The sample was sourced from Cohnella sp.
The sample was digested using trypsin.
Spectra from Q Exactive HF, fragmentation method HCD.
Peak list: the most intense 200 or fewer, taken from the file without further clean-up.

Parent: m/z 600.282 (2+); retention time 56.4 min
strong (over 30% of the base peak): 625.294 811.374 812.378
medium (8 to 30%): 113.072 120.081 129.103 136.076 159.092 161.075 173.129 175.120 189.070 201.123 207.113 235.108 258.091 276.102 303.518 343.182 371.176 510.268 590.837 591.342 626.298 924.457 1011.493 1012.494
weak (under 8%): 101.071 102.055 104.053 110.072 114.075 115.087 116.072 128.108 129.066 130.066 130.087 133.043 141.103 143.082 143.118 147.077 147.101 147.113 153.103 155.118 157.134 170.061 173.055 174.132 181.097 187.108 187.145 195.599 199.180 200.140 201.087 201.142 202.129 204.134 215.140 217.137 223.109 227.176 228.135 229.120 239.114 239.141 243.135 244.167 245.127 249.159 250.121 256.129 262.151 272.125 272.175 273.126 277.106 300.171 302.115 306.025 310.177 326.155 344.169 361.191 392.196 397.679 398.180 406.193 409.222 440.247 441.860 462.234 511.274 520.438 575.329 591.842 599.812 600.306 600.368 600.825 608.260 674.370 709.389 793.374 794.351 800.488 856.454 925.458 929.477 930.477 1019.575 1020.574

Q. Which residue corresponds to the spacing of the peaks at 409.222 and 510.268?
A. Delta = 101.046; match: threonine (T) (residue mass 101.048).

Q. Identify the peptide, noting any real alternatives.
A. GMSIWDTFSR
How sure: 0.99

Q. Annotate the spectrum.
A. 104.053 [immonium M] | 120.081 [immonium F] | 159.092 [immonium W] | 161.075 [a2] | 173.129 [SI-CO internal] | 174.132 [SI-CO internal M+1] | 175.120 [y1] | 189.070 [b2] | 201.123 [SI internal] | 202.129 [SI internal M+1] | 207.113 [FS-CO internal] | 235.108 [FS internal] | 245.127 [y2-NH3] | 258.091 [b3-H2O] | 262.151 [y2] | 272.175 [IW-CO internal] | 276.102 [b3] | 277.106 [b3 M+1] | 300.171 [IW internal] | 302.115 [WD internal] | 371.176 [b4-H2O] | 392.196 [y3-NH3] | 397.679 [y6-NH3++] | 398.180 [y6-NH3++ M+1] | 406.193 [y6++] | 409.222 [y3] | 510.268 [y4] | 511.274 [y4 M+1] | 625.294 [y5] | 626.298 [y5 M+1] | 794.351 [y6-NH3] | 811.374 [y6] | 812.378 [y6 M+1] | 924.457 [y7] | 925.458 [y7 M+1] | 1011.493 [y8] | 1012.494 [y8 M+1]

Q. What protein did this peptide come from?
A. Beta-glucosidase (KB449_19710, A0ABT6TK43, Cohnella hashimotonis), residues 31 to 40.

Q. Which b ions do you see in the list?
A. b2 and b3.